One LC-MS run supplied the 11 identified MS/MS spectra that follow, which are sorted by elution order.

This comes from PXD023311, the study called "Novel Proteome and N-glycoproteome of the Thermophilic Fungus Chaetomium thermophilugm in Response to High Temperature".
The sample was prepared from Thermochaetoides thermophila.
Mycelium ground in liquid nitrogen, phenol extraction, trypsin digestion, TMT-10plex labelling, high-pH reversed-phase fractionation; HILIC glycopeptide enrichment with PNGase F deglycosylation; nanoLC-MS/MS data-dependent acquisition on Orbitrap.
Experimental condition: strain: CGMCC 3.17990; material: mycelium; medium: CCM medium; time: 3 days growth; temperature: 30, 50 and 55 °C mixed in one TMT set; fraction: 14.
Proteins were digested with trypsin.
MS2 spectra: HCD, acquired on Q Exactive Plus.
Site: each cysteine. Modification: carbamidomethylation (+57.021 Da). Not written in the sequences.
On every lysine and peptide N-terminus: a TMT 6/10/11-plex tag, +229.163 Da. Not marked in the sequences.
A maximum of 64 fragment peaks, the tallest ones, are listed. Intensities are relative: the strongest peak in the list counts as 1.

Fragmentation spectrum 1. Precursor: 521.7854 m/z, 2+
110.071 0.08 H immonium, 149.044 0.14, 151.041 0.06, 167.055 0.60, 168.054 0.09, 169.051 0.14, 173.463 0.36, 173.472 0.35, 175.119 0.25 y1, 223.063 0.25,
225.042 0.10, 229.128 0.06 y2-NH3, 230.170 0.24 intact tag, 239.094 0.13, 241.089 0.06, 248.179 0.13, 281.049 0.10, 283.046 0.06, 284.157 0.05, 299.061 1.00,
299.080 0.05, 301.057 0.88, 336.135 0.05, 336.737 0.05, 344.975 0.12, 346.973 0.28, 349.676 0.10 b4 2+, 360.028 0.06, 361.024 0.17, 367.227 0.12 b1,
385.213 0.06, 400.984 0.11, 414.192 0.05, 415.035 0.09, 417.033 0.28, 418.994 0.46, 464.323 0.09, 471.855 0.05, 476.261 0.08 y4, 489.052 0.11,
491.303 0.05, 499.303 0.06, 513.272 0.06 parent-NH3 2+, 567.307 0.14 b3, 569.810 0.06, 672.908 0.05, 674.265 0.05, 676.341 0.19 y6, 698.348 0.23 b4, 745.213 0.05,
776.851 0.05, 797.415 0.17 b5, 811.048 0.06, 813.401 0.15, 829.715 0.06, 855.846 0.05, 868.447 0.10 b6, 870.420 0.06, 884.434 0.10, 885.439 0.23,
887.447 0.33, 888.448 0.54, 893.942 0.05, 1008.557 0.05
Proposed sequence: HAEMVAR
Chance of being right: 0.90
Alternatives: -

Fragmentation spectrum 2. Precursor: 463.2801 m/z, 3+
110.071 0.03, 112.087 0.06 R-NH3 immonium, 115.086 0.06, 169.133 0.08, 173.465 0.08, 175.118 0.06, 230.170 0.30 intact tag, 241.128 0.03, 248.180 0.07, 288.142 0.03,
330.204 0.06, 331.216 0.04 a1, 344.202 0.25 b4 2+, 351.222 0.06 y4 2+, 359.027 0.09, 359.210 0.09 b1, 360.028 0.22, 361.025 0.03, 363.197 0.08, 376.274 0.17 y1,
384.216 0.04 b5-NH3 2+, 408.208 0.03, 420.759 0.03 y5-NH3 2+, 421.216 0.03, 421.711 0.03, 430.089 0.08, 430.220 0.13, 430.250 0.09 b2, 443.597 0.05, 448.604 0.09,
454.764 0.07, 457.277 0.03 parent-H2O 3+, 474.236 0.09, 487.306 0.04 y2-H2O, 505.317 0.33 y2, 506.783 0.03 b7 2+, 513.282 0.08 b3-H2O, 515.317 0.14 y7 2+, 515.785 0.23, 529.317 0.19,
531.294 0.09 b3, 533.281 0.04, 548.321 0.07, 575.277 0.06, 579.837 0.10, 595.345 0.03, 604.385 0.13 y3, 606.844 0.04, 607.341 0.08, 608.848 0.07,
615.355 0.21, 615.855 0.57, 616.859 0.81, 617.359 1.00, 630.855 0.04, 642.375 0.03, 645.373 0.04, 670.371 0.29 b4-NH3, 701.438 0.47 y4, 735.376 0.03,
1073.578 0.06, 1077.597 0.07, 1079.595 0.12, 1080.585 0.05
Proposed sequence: EATRPVEK
Chance of being right: 0.99
Alternatives: -

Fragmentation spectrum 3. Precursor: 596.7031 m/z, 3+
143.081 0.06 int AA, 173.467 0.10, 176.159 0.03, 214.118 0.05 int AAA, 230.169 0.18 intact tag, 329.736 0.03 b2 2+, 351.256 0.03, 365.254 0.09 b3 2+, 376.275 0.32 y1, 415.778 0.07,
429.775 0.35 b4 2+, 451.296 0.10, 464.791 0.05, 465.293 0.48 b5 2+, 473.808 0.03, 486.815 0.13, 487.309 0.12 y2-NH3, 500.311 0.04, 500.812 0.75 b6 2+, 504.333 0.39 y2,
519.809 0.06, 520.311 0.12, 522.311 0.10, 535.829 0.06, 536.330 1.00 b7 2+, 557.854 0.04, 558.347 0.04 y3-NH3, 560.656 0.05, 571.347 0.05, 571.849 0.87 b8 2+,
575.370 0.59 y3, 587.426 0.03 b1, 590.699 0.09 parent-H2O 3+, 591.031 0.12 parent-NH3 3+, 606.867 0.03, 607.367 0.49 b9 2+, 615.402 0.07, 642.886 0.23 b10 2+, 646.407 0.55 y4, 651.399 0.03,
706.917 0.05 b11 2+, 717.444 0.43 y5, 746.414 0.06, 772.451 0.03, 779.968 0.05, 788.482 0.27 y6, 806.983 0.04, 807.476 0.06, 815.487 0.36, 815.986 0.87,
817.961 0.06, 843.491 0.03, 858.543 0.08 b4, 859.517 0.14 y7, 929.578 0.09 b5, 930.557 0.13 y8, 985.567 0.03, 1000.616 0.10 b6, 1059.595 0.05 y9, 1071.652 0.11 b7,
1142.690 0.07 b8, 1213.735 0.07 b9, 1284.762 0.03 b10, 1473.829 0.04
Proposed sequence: KAAEAAAAAAQK
Chance of being right: 0.99
Alternatives: -

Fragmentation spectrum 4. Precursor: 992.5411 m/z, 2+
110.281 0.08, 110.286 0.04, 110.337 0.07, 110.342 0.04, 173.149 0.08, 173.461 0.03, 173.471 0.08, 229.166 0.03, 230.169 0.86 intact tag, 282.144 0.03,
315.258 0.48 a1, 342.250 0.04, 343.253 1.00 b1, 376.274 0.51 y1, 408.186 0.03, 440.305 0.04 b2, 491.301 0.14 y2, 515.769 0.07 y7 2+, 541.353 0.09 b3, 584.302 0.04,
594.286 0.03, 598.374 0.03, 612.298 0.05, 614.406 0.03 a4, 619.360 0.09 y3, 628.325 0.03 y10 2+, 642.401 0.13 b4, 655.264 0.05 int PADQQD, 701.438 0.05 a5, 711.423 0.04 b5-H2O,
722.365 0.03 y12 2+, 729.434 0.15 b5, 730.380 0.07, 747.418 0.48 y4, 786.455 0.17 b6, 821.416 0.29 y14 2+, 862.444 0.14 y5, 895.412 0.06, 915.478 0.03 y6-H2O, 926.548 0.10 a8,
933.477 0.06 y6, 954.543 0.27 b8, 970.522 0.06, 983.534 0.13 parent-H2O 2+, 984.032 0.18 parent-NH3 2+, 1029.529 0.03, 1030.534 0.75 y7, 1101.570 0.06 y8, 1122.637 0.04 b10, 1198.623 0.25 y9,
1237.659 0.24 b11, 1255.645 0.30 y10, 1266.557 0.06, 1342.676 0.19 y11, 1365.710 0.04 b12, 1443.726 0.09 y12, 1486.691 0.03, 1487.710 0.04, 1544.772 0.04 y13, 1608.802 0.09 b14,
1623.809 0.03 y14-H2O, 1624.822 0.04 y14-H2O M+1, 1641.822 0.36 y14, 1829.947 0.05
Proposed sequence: LPTTSGPAPADQQDK
Chance of being right: 0.99
Alternatives: -

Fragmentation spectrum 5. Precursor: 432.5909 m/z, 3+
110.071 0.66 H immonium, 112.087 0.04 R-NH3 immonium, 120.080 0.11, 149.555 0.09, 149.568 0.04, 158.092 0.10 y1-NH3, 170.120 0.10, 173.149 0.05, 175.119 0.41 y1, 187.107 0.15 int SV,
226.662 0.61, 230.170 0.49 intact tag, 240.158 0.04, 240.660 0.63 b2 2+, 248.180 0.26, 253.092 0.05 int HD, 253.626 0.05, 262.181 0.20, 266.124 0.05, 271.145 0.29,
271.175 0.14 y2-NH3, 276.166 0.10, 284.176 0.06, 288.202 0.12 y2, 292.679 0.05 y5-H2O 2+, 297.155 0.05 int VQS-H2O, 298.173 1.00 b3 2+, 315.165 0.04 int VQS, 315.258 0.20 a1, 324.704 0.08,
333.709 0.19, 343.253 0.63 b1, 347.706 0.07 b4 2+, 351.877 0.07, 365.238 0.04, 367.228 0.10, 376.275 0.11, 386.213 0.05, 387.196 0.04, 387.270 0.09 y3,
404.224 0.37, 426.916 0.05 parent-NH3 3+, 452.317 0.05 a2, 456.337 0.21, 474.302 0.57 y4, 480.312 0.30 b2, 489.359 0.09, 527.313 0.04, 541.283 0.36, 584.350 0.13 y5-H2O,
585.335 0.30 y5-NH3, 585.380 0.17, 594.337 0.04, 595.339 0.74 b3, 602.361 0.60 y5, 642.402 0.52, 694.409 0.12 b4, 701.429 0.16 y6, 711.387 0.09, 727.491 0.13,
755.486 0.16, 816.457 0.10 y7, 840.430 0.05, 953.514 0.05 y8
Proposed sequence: LHDVQSVLR
Chance of being right: 0.99
Alternatives: -

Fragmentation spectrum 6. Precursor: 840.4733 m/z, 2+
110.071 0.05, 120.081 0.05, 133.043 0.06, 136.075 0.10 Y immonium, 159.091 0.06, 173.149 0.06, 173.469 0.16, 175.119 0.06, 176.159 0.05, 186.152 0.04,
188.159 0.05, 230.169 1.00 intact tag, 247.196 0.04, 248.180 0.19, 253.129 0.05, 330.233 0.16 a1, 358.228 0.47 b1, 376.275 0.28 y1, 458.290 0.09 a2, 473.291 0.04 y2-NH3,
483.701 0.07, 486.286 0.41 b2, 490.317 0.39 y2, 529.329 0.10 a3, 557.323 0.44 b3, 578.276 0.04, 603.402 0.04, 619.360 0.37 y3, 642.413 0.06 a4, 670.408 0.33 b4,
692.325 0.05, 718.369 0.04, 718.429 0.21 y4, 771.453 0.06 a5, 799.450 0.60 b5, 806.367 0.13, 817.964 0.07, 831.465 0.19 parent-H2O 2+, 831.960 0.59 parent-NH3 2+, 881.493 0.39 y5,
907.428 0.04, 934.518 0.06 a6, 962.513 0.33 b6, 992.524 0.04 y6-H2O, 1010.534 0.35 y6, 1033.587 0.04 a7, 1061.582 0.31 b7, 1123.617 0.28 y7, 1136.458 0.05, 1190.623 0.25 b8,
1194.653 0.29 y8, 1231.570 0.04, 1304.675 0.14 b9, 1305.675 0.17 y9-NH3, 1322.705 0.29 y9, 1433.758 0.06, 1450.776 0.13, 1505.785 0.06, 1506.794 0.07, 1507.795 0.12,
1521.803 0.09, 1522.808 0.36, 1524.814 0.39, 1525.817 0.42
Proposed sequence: QQALEYVENK
Chance of being right: 0.99
Alternatives: -

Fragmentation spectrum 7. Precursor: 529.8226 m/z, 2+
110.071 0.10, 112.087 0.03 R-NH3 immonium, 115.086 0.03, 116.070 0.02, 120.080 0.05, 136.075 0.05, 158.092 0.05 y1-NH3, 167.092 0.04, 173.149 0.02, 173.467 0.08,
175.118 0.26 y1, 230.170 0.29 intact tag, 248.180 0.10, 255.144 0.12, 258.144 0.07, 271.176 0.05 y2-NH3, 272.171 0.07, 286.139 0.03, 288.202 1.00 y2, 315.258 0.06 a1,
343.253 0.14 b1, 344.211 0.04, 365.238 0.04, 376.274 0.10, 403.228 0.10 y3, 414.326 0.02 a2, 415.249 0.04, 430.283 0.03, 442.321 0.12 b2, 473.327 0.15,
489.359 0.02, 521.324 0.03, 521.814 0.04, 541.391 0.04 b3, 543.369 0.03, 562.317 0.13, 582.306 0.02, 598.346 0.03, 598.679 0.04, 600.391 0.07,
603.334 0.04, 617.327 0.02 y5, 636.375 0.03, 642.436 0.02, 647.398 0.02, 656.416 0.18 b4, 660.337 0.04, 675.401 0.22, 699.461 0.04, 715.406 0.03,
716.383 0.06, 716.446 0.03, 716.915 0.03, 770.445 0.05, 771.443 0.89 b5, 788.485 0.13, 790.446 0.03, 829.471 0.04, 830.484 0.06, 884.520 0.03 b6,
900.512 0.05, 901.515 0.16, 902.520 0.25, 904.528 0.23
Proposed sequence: LVVDDLR
Chance of being right: 0.99
Alternatives: -

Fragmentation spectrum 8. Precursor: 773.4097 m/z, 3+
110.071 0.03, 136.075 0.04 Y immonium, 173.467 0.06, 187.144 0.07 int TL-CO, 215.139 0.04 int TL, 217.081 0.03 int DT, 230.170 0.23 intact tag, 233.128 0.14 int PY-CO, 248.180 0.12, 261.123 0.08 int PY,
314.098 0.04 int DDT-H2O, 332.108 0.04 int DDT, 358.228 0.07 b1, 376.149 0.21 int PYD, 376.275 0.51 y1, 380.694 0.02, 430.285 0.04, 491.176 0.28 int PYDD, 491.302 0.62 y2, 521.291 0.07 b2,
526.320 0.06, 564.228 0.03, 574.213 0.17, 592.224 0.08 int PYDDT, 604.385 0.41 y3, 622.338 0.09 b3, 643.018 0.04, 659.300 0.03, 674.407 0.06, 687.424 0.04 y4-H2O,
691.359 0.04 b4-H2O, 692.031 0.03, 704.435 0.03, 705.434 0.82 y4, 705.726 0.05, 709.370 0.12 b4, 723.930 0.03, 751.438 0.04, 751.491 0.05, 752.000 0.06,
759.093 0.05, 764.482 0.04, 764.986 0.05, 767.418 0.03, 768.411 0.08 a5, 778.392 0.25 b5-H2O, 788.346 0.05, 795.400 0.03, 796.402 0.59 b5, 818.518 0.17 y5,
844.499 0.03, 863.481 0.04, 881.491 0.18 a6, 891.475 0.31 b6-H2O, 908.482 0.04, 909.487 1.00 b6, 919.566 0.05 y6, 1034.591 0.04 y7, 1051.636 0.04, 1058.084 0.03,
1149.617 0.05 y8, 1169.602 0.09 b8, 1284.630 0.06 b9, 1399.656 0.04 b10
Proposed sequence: QYTSSLPYDDTLTLDK
Chance of being right: 0.99
Alternatives: -

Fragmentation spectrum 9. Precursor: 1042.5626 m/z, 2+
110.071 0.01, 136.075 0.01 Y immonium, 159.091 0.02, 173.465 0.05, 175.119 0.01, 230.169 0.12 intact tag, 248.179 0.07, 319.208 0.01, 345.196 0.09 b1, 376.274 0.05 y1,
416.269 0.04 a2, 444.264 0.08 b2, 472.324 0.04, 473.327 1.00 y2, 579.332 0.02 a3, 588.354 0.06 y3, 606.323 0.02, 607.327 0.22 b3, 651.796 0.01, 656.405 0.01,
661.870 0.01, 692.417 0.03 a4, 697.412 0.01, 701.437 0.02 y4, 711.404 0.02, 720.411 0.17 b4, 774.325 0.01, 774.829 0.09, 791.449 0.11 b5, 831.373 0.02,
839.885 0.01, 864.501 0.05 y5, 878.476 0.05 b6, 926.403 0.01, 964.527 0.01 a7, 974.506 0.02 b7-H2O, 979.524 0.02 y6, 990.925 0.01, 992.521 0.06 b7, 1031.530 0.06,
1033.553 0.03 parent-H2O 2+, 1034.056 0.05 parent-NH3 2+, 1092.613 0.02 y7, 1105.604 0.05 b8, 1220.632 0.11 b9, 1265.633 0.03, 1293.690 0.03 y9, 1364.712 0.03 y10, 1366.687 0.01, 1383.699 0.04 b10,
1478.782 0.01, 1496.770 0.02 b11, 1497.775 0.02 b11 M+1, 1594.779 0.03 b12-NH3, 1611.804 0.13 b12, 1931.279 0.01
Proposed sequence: DVYIASNLDYIDPK
Chance of being right: 0.99
Alternatives: -

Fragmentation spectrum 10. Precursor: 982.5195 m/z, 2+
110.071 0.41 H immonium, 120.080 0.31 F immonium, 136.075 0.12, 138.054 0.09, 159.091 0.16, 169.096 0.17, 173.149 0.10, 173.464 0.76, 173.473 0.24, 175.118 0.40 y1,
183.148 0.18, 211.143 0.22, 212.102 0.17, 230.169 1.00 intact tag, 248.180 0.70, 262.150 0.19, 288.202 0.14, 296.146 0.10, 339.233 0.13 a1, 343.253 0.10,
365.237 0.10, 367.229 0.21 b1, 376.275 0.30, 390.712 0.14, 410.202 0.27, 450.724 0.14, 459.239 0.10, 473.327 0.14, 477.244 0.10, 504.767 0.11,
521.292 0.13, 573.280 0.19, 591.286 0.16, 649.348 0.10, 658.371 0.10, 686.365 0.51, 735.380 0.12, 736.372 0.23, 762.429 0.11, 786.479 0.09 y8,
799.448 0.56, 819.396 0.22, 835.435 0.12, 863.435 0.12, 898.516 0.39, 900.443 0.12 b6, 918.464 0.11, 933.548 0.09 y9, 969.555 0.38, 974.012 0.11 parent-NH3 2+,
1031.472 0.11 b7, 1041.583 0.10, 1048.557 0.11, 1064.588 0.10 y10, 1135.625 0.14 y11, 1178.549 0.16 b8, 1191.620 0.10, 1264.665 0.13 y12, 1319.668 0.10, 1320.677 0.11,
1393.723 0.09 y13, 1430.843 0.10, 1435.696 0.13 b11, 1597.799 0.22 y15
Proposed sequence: HGFEEAMFLGSLVAAR
Chance of being right: 0.90
Alternatives: -

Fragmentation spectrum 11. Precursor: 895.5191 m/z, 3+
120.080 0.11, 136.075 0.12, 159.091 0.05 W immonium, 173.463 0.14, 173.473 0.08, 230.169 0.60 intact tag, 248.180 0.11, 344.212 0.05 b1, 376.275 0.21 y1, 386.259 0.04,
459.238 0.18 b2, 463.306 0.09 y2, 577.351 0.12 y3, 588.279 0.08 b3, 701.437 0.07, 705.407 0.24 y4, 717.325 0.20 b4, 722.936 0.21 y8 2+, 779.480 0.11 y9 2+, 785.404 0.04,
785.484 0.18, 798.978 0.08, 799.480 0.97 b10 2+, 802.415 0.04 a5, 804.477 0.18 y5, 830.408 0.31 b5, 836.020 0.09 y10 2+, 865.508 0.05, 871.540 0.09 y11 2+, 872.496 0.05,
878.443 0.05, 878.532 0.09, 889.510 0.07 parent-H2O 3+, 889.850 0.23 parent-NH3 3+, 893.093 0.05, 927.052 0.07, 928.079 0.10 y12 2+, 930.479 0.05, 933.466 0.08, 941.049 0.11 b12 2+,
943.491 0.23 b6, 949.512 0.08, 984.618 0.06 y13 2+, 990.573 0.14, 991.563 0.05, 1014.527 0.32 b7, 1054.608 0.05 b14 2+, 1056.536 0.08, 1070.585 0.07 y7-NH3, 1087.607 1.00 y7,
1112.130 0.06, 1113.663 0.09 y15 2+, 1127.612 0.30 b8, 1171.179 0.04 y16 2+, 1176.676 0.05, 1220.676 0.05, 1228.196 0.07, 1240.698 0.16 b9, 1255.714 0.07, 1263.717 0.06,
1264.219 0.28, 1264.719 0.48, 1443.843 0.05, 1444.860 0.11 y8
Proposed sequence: NDEEILALIKPWVQNSK
Chance of being right: 0.99
Alternatives: -